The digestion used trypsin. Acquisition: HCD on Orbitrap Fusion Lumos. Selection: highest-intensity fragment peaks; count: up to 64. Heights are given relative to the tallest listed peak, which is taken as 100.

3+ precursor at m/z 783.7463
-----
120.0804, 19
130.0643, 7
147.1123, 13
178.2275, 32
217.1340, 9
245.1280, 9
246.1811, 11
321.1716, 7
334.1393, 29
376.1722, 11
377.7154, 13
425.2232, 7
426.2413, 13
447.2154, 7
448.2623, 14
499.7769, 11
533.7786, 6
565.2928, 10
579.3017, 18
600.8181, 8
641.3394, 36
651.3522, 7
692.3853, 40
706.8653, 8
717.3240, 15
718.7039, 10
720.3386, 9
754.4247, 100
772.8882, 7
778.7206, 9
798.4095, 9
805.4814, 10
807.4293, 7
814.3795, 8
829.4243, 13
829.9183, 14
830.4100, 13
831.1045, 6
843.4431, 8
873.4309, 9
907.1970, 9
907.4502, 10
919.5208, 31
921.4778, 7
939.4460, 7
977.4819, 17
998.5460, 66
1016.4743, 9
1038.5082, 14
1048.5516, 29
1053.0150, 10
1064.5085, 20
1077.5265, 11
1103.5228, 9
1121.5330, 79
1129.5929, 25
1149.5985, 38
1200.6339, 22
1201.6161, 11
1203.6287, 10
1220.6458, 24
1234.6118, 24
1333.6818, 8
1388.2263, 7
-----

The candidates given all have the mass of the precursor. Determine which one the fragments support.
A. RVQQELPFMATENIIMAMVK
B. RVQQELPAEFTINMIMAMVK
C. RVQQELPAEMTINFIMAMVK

A = RVQQELPFMATENIIMAMVK. The b and y ions that match come to 24 for A, 12 for B and 12 for C.

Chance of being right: 99%
Annotated peaks: 754.4247 -> b6 | 998.5460 -> b8 | 692.3853 -> y6 | 1149.5985 -> y10 | 641.3394 -> b5 | 919.5208 -> y8 | 1048.5516 -> y9 | 1129.5929 -> b9 | 1220.6458 -> y11 | 1200.6339 -> b10 | 120.0804 -> b2-NH3++ | 579.3017 -> y5 | 448.2623 -> y4 | 1038.5082 -> y18-H2O++ | 377.7154 -> b6++ | 426.2413 -> b7++ | 147.1123 -> y1 | 829.4243 -> b14++ | 376.1722 -> PFM internal | 246.1811 -> y2 | 499.7769 -> b8++ | 805.4814 -> y7 | 1203.6287 -> y11-NH3 | 565.2928 -> b9++ | 217.1340 -> PF-CO internal | 245.1280 -> PF internal | 798.4095 -> y14++ | 600.8181 -> b10++ | 706.8653 -> b12-H2O++ | 1333.6818 -> y12-H2O | 772.8882 -> b13++ | 321.1716 -> b5++
Probably co-isolated: DAFLGSFLYEYSR (2+), giving 334.1393 -> b3 | 717.3240 -> y5 | 830.4100 -> y6 | 977.4819 -> y7 | 1064.5085 -> y8 | 1121.5330 -> y9 | 1234.6118 -> y10